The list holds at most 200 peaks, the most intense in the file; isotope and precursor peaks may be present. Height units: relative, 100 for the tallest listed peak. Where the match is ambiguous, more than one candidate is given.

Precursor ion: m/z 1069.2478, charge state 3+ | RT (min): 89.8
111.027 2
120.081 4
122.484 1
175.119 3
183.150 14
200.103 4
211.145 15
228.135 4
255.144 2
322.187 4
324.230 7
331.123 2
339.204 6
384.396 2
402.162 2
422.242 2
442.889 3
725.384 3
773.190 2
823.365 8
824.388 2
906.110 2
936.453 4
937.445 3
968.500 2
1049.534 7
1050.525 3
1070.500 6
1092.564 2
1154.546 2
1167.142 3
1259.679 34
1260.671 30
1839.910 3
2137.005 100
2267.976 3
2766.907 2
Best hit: LNEEPLQTLAPLIAQSDIPILLNSNGEFR (90%)
Mods: none | Chemical formula: C143H233N37O46 | Calculated monoisotopic mass: 3204.7030 Da | Precursor error: +5.8 ppm | Share of listed intensity explained: 29% | Bonds covered: 7 of 28 | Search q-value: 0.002 | Residues whose order the peaks leave open: L1-N2, E3-I18, P19-I20, N23-E27
Peak identities:
m/z 175.119: y1
m/z 322.187: y2
m/z 823.365: y7
m/z 936.453: y8
m/z 1049.534: y9
m/z 1259.679: y11
m/z 228.135: b2
m/z 1092.564: b10-NH3
m/z 324.230: PLI internal
m/z 331.123: QSD internal
m/z 339.204: PLQ internal
m/z 402.162: AQSD internal
m/z 120.081: imm. F

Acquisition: The sample: material: cell pellet. The peptides come from proteins digested with trypsin. Instrument for these spectra: Q Exactive.